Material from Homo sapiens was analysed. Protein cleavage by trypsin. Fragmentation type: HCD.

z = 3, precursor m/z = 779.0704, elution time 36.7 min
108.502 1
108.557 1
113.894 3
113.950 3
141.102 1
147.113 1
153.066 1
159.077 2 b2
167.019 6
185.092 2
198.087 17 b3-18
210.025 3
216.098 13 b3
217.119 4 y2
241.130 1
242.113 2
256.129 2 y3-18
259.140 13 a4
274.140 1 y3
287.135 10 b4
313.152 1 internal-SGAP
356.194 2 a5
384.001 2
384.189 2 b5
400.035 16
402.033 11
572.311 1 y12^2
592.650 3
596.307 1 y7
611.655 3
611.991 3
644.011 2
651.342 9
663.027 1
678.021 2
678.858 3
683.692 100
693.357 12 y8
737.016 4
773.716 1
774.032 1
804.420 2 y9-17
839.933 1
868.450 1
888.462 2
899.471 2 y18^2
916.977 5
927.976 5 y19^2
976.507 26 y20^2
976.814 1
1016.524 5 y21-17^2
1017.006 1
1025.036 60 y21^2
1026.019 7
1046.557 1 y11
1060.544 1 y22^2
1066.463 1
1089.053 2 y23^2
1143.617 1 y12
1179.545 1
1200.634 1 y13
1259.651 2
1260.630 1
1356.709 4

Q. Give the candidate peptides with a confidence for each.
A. ASGAPPGGQQRQGPPQKPPGPAGPT
Estimated probability: 99%

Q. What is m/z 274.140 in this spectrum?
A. m/z 274.140 corresponds to y3, i.e. the last 3 residues (GPT), charge 1+.